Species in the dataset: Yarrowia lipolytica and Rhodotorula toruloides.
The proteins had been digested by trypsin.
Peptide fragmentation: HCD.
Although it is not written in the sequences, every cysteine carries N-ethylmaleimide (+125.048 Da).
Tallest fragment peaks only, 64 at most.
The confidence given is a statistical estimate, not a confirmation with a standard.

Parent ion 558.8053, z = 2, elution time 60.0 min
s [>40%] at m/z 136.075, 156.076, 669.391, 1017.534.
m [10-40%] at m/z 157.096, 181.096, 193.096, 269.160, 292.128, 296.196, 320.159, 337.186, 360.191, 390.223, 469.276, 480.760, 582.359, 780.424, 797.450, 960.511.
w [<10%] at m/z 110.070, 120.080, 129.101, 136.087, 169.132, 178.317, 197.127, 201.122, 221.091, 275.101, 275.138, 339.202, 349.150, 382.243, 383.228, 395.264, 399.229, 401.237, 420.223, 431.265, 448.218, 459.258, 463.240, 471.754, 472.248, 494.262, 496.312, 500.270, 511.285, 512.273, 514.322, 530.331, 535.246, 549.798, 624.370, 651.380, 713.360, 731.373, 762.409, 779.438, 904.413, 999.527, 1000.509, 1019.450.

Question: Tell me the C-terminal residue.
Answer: It is histidine (H).

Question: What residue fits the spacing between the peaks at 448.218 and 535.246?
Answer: The interval measures 87.028 and matches serine (S), residue mass 87.032.

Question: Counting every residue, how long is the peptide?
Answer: The peptide has 10 residues.

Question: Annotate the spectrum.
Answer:
110.070 H immonium
129.101 a2
136.075 Y immonium
156.076 y1
157.096 b2
193.096 internal GY-CO
201.122 internal SL
221.091 internal GY
269.160 y2
292.128 internal YQ
320.159 b3
349.150 internal GYQ
382.243 y3
390.223 y7-H2O²⁺
399.229 y7²⁺
401.237 internal SLSL
420.223 a4
448.218 b4
469.276 y4
471.754 y8-H2O²⁺
472.248 y8-NH3²⁺
480.760 y8²⁺
500.270 y9-H2O²⁺
535.246 b5
549.798 prec-H2O²⁺
582.359 y5
651.380 y6-H2O
669.391 y6
779.438 y7-H2O
780.424 y7-NH3
797.450 y7
960.511 y8
999.527 y9-H2O
1000.509 y9-NH3
1017.534 y9

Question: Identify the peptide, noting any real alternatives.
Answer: VGYQSLSLIH (prob. 0.99)

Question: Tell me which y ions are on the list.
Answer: y1, y2, y3, y4, y5, y6, y7, y8 and y9.

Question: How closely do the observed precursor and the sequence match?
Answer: Taking 558.8060 as the calculated m/z, the error equals -1.3 ppm.

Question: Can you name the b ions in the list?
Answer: b2, b3, b4 and b5.

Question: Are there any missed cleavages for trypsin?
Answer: Zero.